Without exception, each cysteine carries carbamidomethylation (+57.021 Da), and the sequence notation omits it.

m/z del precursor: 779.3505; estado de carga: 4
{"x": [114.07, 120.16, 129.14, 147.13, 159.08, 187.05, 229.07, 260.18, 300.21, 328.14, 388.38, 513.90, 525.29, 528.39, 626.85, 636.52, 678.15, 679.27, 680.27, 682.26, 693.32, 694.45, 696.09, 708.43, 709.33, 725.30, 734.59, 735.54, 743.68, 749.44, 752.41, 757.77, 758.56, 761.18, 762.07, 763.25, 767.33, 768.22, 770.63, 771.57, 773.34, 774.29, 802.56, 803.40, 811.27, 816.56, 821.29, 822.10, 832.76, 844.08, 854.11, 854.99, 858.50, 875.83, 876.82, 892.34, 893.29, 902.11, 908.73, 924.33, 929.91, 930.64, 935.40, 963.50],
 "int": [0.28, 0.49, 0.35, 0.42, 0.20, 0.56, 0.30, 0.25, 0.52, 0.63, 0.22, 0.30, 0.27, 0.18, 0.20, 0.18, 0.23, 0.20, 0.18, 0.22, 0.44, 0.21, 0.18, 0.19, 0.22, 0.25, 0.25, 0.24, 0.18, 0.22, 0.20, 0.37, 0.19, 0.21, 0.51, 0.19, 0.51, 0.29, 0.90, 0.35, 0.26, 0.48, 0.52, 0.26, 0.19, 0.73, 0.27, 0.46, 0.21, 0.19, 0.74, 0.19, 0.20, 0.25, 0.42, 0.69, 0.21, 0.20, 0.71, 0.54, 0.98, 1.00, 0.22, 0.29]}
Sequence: [Acetyl]-ADVLDLHEAGGEDFAM[Oxidation]DEDGDESIHKLK 99%
Mods: acetylation on the N-terminus and oxidation on M16
Formula: C131H200N34O52S
Precursor error: -1.4 ppm
Bonds covered: 15 of 27
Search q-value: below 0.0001
Measured neutral mass: 3113.373 Da
Order not shown by the fragments: D5-H7, A9-D13, A15-M16, D17-D19, G20-E22, S23-I24
Annotated peaks: 114.07 = b1, 120.16 = imm F, 129.14 = y1-H2O, 147.13 = y1, 229.07 = b2, 260.18 = y2, 300.21 = a3, 328.14 = b3, 388.38 = y3, 513.90 = y9²⁺, 525.29 = y4, 693.32 = y12²⁺, 708.43 = y6-NH3, 725.30 = y6, 770.63 = y21³⁺, 802.56 = y14²⁺, 875.83 = y15²⁺, 892.34 = y24³⁺, 929.91 = y25³⁺, 935.40 = b8

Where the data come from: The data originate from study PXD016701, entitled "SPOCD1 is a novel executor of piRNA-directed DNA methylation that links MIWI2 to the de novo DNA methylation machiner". The analysed material came from Mus musculus. Recorded for this sample: material: foetal testis; time: embryonic day 16.5; genotype: wild type; treatment: benzonase; extract: anti-HA immunoprecipitation. The enzyme used for digestion was trypsin. How were the spectra acquired? On Orbitrap Fusion Lumos, using HCD. MS2 resolution: low (0.5 m/z tolerance).